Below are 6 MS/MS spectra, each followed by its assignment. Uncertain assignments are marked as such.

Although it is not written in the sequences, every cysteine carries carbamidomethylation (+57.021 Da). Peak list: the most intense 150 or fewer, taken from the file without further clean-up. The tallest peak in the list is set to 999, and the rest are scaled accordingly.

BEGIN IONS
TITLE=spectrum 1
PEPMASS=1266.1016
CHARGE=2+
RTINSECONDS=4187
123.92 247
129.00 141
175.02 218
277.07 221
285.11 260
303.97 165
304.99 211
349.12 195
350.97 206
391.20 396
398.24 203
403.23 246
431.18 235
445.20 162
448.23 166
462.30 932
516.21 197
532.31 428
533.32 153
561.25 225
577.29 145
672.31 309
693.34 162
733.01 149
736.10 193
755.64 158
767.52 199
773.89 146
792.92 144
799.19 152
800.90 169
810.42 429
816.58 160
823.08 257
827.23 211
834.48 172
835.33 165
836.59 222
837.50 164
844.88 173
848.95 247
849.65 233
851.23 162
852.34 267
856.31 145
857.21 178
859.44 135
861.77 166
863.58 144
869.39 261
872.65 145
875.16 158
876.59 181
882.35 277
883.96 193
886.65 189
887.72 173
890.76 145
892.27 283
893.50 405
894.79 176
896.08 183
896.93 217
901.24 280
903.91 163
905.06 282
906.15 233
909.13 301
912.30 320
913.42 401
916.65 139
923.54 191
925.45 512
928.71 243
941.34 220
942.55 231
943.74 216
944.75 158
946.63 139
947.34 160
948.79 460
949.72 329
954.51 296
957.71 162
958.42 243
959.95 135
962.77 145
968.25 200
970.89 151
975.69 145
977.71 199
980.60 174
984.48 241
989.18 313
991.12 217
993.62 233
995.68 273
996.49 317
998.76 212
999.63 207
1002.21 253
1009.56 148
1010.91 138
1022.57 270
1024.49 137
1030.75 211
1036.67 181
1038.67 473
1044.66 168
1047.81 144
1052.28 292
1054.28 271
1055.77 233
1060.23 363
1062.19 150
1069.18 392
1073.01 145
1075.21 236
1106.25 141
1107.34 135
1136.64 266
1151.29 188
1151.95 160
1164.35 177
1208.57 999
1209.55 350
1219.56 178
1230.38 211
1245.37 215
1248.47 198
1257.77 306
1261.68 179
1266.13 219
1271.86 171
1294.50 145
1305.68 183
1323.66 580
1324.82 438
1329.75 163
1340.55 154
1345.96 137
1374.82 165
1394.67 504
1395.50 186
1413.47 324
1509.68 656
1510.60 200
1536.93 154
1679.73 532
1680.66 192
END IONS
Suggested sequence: LYNAVQYGIDAN(deam)GLIDYDEVER [98%]
Annotation: 175.02 y1 | 403.23 y3 | 532.31 y4 | 810.42 y6 | 925.45 y7 | 1038.67 y8 | 1208.57 y10 | 1323.66 y11 | 1394.67 y12 | 1509.68 y13 | 1679.73 y15 | 277.07 b2 | 391.20 b3 | 462.30 b4 | 561.25 b5 | 852.34 b7 | 1022.57 b9 | 445.20 b4-NH3 | 672.31 b6-NH3 | 834.48 b7-H2O | 1305.68 b12-H2O | 1209.55 y10 isotope | 1324.82 y11 isotope | 1395.50 y12 isotope | 1510.60 y13 isotope | 1680.66 y15 isotope

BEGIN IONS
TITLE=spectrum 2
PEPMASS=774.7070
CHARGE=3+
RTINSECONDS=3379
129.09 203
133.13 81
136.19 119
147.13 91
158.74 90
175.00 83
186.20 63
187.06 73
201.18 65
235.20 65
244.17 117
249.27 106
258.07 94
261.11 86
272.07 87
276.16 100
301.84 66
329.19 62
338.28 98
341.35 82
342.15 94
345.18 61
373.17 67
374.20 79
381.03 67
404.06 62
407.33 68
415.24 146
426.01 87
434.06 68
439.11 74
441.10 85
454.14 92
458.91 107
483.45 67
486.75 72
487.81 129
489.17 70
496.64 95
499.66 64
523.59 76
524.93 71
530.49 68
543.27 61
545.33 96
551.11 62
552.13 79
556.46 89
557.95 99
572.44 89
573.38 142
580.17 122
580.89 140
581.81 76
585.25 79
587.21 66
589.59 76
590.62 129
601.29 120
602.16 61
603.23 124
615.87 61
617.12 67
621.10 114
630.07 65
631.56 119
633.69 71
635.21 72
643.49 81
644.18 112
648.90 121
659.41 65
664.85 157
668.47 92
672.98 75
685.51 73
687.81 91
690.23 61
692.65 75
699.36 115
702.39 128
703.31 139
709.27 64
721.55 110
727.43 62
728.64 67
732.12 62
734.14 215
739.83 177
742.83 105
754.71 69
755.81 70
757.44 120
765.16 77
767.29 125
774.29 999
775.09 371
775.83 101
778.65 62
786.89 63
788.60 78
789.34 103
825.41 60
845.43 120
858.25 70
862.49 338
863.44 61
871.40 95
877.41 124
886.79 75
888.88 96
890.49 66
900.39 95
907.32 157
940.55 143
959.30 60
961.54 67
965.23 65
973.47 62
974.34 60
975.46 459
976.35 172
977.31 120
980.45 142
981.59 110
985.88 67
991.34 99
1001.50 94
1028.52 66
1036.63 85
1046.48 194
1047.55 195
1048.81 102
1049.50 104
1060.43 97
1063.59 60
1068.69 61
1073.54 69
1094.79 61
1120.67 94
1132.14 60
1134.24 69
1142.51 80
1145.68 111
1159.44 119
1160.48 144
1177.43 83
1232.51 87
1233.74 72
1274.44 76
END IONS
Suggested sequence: GGN(deam)GKPNYDSVSVALCEQALNK [85%]; GGNGKPN(deam)YDSVSVALCEQALNK [10%]
Annotation (top candidate): 147.13 y1 | 261.11 y2 | 374.20 y3 | 573.38 y5 | 702.39 y6 | 862.49 y7 | 975.46 y8 | 1046.48 y9 | 1145.68 y10 | 617.12 y11²⁺ | 415.24 b5 | 789.34 b8 | 991.34 b10 | 129.09 y1-H2O | 244.17 y2-NH3 | 845.43 y7-NH3 | 1028.52 y9-H2O | 973.47 b10-H2O | 136.19 imm(Y) | 863.44 y7 isotope | 976.35 y8 isotope

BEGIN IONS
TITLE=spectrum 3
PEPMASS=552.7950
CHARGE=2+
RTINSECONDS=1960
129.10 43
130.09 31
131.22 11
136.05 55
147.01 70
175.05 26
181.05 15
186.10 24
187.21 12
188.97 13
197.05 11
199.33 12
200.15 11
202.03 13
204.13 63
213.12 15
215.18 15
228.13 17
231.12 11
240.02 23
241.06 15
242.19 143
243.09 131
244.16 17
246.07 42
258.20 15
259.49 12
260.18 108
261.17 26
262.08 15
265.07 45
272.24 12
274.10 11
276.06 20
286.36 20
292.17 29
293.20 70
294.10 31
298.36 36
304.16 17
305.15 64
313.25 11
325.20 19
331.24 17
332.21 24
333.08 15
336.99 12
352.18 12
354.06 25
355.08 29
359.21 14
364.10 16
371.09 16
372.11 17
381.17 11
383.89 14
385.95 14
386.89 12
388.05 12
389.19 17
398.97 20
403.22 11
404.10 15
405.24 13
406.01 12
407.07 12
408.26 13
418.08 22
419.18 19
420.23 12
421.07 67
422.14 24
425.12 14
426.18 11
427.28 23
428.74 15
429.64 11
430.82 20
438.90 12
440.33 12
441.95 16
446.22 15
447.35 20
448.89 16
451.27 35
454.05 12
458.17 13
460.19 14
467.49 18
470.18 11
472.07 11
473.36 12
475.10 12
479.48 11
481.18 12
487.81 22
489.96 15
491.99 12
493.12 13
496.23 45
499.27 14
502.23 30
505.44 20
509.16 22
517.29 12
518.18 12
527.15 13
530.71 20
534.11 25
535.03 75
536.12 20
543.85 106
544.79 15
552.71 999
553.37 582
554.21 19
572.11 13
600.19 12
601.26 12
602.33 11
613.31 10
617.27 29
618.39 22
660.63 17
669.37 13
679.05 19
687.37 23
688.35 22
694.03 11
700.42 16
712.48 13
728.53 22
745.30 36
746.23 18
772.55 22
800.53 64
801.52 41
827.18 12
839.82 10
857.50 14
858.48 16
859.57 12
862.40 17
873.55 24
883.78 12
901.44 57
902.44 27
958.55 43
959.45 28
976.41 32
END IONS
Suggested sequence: no peptide assigned

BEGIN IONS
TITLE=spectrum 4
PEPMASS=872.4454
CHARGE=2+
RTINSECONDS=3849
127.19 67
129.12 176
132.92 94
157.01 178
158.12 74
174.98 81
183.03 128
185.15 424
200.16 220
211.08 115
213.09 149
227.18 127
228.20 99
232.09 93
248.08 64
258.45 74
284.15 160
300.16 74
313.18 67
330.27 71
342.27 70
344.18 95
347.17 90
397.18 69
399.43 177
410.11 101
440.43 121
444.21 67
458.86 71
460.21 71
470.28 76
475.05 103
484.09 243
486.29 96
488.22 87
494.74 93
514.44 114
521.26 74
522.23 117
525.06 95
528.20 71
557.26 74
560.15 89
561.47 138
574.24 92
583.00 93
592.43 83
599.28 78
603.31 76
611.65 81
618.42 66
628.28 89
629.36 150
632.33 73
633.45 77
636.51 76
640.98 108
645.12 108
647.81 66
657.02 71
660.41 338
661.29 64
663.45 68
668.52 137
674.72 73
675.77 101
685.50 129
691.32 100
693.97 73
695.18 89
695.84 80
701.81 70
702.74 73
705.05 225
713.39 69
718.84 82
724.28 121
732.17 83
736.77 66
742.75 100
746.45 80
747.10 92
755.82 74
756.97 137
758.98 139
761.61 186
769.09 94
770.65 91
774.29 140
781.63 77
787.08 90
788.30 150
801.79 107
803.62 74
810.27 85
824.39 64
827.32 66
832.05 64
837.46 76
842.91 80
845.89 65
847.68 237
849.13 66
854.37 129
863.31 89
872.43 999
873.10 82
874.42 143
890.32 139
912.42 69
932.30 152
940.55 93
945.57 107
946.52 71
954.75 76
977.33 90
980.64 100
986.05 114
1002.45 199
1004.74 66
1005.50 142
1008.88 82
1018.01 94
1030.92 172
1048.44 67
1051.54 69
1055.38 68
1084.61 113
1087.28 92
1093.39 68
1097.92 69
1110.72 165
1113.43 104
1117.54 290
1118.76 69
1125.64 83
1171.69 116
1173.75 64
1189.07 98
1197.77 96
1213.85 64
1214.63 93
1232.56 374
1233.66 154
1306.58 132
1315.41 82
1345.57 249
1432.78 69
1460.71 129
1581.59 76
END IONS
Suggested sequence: ALVDLDN(deam)GALTGPEMVK [98%]
Annotation: 603.31 y5 | 660.41 y6 | 945.57 y9 | 1002.45 y10 | 1117.54 y11 | 1232.56 y12 | 1345.57 y13 | 1460.71 y14 | 185.15 b2 | 284.15 b3 | 1084.61 b11 | 129.12 y1-H2O | 488.22 y4-H2O | 724.28 b7-H2O | 157.01 a2 | 599.28 a6 | 661.29 y6 isotope | 946.52 y9 isotope | 1233.66 y12 isotope

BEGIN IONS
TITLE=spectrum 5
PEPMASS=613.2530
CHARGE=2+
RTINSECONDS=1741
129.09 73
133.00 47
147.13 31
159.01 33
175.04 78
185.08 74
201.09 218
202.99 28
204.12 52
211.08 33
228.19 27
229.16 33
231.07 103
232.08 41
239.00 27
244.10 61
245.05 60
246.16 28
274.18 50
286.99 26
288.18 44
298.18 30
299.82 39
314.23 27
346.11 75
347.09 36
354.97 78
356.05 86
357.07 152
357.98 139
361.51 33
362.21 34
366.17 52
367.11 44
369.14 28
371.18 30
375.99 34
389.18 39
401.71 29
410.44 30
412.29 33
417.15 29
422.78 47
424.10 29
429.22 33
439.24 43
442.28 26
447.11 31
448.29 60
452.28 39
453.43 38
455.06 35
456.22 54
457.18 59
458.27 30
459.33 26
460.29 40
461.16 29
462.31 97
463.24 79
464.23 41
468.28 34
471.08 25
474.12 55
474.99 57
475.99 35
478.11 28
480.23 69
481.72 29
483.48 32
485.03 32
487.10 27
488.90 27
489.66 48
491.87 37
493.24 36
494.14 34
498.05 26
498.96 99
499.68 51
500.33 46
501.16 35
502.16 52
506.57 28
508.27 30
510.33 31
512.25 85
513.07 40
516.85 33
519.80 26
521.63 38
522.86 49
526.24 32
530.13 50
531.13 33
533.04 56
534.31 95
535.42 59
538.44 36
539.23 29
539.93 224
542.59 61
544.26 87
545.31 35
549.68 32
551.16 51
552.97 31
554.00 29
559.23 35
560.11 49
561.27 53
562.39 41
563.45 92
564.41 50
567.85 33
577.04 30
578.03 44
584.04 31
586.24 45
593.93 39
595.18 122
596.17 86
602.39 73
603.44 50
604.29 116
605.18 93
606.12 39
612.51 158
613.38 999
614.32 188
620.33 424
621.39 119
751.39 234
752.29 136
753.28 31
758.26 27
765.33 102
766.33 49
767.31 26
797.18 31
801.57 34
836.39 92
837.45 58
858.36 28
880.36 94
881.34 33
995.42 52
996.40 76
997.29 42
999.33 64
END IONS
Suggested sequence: DDN(deam)EMGTTSVR [99%]
Annotation: 175.04 y1 | 274.18 y2 | 462.31 y4 | 563.45 y5 | 620.33 y6 | 751.39 y7 | 880.36 y8 | 995.42 y9 | 231.07 b2 | 346.11 b3 | 457.18 b4-H2O | 202.99 a2 | 447.11 a4 | 604.29 parent-H2O²⁺ | 621.39 y6 isotope | 752.29 y7 isotope | 881.34 y8 isotope

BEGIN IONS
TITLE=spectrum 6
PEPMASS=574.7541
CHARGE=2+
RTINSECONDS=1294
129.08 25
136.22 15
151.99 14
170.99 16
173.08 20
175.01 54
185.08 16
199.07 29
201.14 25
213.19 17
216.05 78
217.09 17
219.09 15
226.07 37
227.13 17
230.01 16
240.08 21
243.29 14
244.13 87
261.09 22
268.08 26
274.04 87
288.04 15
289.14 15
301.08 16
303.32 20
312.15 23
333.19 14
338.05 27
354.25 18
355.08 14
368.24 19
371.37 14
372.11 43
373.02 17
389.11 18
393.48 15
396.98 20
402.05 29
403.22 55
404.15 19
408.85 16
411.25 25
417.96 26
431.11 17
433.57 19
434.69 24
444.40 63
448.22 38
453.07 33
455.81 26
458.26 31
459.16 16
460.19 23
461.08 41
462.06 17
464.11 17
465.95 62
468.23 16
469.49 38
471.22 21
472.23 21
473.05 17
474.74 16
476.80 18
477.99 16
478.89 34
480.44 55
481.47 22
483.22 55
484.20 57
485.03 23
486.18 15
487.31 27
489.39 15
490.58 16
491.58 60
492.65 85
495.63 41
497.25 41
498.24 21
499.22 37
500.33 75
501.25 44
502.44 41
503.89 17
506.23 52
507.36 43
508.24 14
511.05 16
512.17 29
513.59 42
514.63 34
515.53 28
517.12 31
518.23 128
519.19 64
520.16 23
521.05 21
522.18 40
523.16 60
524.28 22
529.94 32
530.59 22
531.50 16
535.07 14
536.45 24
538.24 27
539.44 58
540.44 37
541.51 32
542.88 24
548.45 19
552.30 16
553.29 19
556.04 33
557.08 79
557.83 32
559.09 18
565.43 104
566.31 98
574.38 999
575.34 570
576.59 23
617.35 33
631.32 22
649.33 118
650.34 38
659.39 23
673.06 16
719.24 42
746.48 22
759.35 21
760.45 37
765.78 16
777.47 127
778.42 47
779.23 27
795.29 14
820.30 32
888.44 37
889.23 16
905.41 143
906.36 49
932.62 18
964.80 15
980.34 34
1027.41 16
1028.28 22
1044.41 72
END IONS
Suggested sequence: NEQQMN(deam)EVR [95%]
Annotation: 175.01 y1 | 403.22 y3 | 518.23 y4 | 649.33 y5 | 777.47 y6 | 905.41 y7 | 244.13 b2 | 372.11 b3 | 500.33 b4 | 226.07 b2-H2O | 354.25 b3-H2O | 216.05 a2 | 404.15 y3 isotope | 650.34 y5 isotope | 778.42 y6 isotope | 906.36 y7 isotope

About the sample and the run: Protein cleavage by trypsin. The mass spectrometer used was Orbitrap Fusion, with HCD as the fragmentation method. Fragment tolerance: 0.5 m/z.